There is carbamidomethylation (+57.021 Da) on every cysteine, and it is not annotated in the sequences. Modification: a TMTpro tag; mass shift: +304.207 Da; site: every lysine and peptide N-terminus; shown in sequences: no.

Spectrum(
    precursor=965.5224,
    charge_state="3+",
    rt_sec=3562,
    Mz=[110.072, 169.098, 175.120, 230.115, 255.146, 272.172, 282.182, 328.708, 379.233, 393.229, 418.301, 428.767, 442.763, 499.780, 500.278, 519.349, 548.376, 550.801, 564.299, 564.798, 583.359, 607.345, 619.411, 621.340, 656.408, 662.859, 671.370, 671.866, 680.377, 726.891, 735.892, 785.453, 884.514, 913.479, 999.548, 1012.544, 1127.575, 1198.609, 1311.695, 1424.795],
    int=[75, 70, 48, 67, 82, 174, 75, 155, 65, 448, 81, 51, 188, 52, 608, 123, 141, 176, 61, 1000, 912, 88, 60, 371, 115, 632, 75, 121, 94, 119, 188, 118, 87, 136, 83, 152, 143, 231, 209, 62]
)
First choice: ITHEVDELTQIIADVSQDPTLPR
Confidence: 0.99
Modifications: only the fixed ones; Calculated monoisotopic mass: 2893.5358 Da; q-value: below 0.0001; Protein match: DNA-directed RNA polymerase II subunit RPB9 (Polr2i, P60898); Residues: 58-80; Neutral mass: 2893.545 Da; Stretches of unproven order: S16-D18, P19-L21
Identified fragments:
110.072 immonium H
175.120 y1
230.115 internal TQ
255.146 y2-NH3
272.172 y2
328.708 b3²⁺
393.229 b4²⁺
418.301 b1
442.763 b5²⁺
500.278 b6²⁺
519.349 b2
564.798 b7²⁺
583.359 y5
621.340 b8²⁺
656.408 b3
662.859 b9-H2O²⁺
671.866 b9²⁺
680.377 y6-H2O
726.891 b10-H2O²⁺
735.892 b10²⁺
785.453 b4
884.514 b5
913.479 y8
999.548 b6
1012.544 y9
1127.575 y10
1198.609 y11
1311.695 y12

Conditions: The sample was prepared from Mus musculus. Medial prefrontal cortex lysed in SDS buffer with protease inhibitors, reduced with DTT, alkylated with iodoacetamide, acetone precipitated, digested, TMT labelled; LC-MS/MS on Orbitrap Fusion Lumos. Sample conditions: material: medial prefrontal cortex. enzyme=trypsin. Which instrument? Orbitrap Fusion Lumos.